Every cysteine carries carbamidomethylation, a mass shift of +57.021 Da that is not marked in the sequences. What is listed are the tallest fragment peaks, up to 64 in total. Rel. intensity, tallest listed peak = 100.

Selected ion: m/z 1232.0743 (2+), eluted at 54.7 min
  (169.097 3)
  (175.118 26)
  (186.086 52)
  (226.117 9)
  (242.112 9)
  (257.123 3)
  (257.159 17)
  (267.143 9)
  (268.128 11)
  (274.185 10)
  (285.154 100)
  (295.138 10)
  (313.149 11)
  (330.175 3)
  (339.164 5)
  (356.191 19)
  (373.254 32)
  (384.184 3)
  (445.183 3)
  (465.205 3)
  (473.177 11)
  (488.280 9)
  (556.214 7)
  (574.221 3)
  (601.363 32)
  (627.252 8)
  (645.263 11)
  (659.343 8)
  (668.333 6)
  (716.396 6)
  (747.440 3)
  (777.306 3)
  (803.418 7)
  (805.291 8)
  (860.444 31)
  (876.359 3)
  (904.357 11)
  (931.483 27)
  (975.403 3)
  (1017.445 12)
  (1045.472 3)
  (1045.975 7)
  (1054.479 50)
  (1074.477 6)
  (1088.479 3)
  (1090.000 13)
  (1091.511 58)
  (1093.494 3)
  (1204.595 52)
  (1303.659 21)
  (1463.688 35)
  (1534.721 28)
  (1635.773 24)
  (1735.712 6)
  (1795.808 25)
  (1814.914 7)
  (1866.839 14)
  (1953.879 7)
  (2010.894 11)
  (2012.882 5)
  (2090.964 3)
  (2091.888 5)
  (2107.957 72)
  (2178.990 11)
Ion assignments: AP internal = 169.097, y1 = 175.118, b2 = 186.086, APG internal = 226.117, PGS internal = 242.112, a3 = 257.159, b3-H2O = 267.143, b3-NH3 = 268.128, y2 = 274.185, b3 = 285.154, APGS internal = 313.149, b4-NH3 = 339.164, b4 = 356.191, y3 = 373.254, PGSAC internal = 473.177, y4 = 488.280, y5 = 601.363, b8 = 668.333, y6 = 716.396, y7 = 803.418, y8 = 860.444, y9 = 931.483, y20-H2O++ = 1045.472, y20-NH3++ = 1045.975, y20++ = 1054.479, y10-NH3 = 1074.477, y21++ = 1090.000, y10 = 1091.511, y11 = 1204.595, y12 = 1303.659, y13 = 1463.688, y14 = 1534.721, y15 = 1635.773, y16 = 1795.808, y17 = 1866.839, y18 = 1953.879, y19 = 2010.894, y20 = 2107.957, y21 = 2178.990
First choice: NAVAPGSACTACVICAGSDLDVVR, confident
Molecular formula: C99H167N31O36S3 | Monoisotopic mass: 2462.1352 Da | Error: -0.5 ppm | Organism: Phaeodactylum tricornutum | Order not shown by the fragments: N1-A2

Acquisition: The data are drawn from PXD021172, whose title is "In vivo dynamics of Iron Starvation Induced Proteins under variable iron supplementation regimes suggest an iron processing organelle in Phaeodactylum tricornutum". Sample from Phaeodactylum tricornutum. Enzyme used for proteolysis: trypsin. Spectra from Q Exactive Plus.